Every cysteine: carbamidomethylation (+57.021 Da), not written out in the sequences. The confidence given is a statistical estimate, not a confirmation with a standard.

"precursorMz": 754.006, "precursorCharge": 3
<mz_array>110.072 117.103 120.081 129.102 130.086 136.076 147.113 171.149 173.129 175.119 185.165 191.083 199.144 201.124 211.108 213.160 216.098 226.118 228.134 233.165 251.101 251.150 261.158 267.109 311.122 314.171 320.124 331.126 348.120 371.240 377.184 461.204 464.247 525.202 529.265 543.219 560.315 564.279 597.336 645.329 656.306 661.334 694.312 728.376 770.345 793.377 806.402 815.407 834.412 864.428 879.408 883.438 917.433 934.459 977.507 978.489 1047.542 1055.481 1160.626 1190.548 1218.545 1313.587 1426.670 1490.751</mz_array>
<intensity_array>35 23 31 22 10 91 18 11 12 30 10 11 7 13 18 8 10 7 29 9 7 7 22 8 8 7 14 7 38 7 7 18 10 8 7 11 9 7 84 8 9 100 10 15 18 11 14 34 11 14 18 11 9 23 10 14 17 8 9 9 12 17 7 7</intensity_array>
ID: VQEFEHIN[+0.9840]GYYSMPEM[+15.9949]IR - 0.95
Modified residues: deamidation on N8 and oxidation on M16; Chemical formula: C100H146N24O32S2; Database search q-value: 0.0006; Observed mass: 2258.996 Da; Order not fixed by the main ion series: V1-Q2, E3-H6, N8-G9, S12-M13, E15-I17
Fragment ions:
175.119 → y1
564.279 → y4
661.334 → y5
879.408 → y7
228.134 → b2
770.345 → b6
883.438 → b7
1055.481 → b9
1218.545 → b10
371.240 → y3-CH4SO
597.336 → y5-CH4SO
728.376 → y6-CH4SO
815.407 → y7-CH4SO
1313.587 → y11-CH4SO
1426.670 → y12-CH4SO
211.108 → b2-NH3
1190.548 → a10
543.219 → internal EFEH
110.072 → immonium H
120.081 → immonium F
136.076 → immonium Y

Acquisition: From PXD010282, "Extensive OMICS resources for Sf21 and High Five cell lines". The study covers Spodoptera frugiperda and Trichoplusia ni. Sample details: strain: Sf21; material: cells; extract: tryptic peptides, high pH reversed-phase prefractionated; method: MaxQuant Andromeda peak list, HCD FTMS. The protein sample was treated with trypsin for digestion. Processing: isotope clusters collapsed and converted to charge 1; other peaks left as measured.